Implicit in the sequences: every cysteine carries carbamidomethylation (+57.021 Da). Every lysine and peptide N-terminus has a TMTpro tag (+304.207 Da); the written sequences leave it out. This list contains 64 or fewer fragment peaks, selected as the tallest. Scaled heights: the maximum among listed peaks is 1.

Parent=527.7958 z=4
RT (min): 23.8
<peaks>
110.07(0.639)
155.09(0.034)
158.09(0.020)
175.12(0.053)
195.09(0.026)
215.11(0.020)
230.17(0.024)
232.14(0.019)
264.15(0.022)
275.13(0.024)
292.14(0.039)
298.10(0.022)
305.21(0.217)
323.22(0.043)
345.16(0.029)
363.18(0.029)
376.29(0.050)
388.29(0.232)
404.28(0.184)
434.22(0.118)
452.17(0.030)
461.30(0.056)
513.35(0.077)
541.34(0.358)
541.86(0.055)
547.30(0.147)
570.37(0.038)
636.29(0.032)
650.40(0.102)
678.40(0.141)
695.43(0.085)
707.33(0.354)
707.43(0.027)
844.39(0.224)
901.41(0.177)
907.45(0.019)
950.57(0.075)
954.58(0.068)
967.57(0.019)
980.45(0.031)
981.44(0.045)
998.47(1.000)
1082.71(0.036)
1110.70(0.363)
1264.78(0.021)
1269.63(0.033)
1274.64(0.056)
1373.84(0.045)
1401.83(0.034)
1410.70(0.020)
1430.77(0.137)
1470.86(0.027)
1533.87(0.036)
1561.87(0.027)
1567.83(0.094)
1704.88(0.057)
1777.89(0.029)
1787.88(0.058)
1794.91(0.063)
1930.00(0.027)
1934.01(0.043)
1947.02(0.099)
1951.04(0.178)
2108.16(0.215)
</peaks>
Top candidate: VHHKPGHCIAMGR [very strong, 99%]
Modified residues: only the fixed ones | Molecular formula: C79[13C]14H152N26[15N]4O21S2 | Theoretical neutral mass: 2107.1541 Da | Error: +0.0 ppm | Organism: Rattus norvegicus | Termini: one end was not made by the enzyme | Residues whose order the peaks leave open: none
Fragment assignments: 110.07 (H immonium), 158.09 (y1-17), 175.12 (y1), 195.09 (int. GH), 215.11 (y2-17), 232.14 (y2), 275.13 (int. HH), 292.14 (int. PGH), 298.10 (int. HC), 305.21 (whole tag), 363.18 (y3), 376.29 (a1), 404.28 (b1), 434.22 (y4), 452.17 (int. PGHC), 513.35 (a2), 541.34 (b2), 547.30 (y5), 570.37 (int. HK), 636.29 (int. PGHCIA), 650.40 (a3), 678.40 (b3), 707.33 (y6), 707.43 (int. HHK), 844.39 (y7), 901.41 (y8), 981.44 (y9-17), 998.47 (y9), 1082.71 (a4), 1110.70 (b4), 1264.78 (b6), 1373.84 (a7), 1401.83 (b7), 1430.77 (y10), 1533.87 (a8), 1561.87 (b8), 1567.83 (y11), 1704.88 (y12), 2108.16 (p)

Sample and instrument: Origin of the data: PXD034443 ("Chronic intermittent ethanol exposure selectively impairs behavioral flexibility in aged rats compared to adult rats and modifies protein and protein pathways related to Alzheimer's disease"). Organism(s): Rattus norvegicus. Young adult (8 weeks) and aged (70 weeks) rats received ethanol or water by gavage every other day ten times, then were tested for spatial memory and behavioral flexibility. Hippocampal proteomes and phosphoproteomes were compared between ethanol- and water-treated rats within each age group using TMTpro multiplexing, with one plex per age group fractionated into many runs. Recorded for this sample: material: hippocampus; time: aged (70 weeks old at start); tmt mix: ethanol gavage and water gavage rats; fraction: 15. Enzyme: trypsin. The data come from Q Exactive HF.